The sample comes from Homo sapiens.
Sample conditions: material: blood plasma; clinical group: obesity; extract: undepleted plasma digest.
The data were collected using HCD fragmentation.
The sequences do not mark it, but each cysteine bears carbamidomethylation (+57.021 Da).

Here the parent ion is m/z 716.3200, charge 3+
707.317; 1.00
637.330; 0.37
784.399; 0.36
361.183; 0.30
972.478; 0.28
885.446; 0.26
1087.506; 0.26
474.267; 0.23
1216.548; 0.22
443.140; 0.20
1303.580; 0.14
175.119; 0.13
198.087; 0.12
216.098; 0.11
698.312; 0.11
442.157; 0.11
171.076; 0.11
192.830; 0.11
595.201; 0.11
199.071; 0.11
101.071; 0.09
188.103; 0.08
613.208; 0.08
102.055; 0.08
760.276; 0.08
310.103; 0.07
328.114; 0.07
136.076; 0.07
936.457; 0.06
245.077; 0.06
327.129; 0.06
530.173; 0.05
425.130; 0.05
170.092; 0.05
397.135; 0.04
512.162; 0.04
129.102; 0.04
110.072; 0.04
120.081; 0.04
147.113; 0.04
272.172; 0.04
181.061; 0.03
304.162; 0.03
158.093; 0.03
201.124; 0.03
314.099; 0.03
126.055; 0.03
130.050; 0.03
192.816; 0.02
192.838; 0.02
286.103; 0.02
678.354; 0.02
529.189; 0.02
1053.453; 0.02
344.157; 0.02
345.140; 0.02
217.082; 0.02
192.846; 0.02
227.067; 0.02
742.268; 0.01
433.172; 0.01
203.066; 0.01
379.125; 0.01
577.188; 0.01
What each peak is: 101.071 is immonium Q | 102.055 is immonium E | 120.081 is immonium F | 136.076 is immonium Y | 158.093 is y1-NH3 | 175.119 is y1 | 199.071 is SE-H2O internal | 203.066 is DS internal | 216.098 is a2 | 217.082 is SE internal | 227.067 is b2-NH3 | 245.077 is ED internal | 304.162 is y2 | 327.129 is QSE-H2O internal | 344.157 is y3-NH3 | 345.140 is QSE internal | 361.183 is y3 | 474.267 is y4 | 637.330 is y5 | 698.312 is b5-H2O | 707.317 is y12-H2O^2 | 784.399 is y6 | 885.446 is y7 | 972.478 is y8 | 1087.506 is y9 | 1216.548 is y10 | 1303.580 is y11
Call: N(+0.98)QCRRQSEDSTFYLGER 50%; else NQ(+0.98)CRRQSEDSTFYLGER 30%; else NQCRRQ(+0.98)SEDSTFYLGER 15%
The peaks do not settle the modification site.
Neutral mass: 2145.938 Da